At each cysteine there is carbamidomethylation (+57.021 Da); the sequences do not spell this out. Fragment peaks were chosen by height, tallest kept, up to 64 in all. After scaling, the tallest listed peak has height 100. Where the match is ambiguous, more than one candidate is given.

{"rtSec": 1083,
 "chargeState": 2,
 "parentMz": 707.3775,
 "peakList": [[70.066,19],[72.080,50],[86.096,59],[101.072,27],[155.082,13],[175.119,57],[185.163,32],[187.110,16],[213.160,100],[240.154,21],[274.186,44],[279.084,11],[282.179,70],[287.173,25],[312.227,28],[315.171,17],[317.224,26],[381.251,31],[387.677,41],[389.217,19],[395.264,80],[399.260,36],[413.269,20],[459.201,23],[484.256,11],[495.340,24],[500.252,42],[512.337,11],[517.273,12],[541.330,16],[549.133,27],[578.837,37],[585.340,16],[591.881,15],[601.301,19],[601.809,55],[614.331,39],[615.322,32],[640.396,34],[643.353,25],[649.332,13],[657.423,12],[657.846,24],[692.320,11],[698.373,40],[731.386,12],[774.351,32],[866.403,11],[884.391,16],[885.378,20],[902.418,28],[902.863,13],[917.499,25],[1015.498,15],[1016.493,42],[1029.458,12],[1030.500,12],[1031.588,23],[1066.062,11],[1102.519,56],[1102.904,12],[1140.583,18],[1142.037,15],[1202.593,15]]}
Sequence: VIVSLQCPQDVR
Confidence: secure, 99%
Calculated mass: 1412.7446 Da; Precursor mass error: -2.9 ppm; Explained intensity: 53%; Protein's organism: Equus caballus; Measured neutral mass: 1412.740 Da; Order taken from the database: none
Assignments:
  175.119 y1 +R
  274.186 y2 +V
  389.217 y3 +D
  517.273 y4 +Q
  614.331 y5 +P
  774.351 y6 +C
  387.677 y6++
  902.418 y7 +Q
  1015.498 y8 +L
  1102.519 y9 +S
  601.301 y10++ +V
  657.846 y11++ +I
  213.160 b2 +VI
  312.227 b3 +V
  399.260 b4 +S
  512.337 b5 +L
  640.396 b6 +Q
  1140.583 b10
  500.252 y4-NH3
  884.391 y7-H2O
  885.378 y7-NH3
  649.332 y11-NH3++
  381.251 b4-H2O
  185.163 a2
  698.373 precursor-H2O++
  70.066 P immonium
  72.080 V immonium
  86.096 L/I immonium

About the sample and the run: The sample derives from Equus caballus. Sample details: material: spermatozoa; method: reversed-phase UHPLC, positive ESI, Q-TOF, auto MS/MS, label-free. The peptides come from proteins digested with trypsin. Ions fragmented via CID.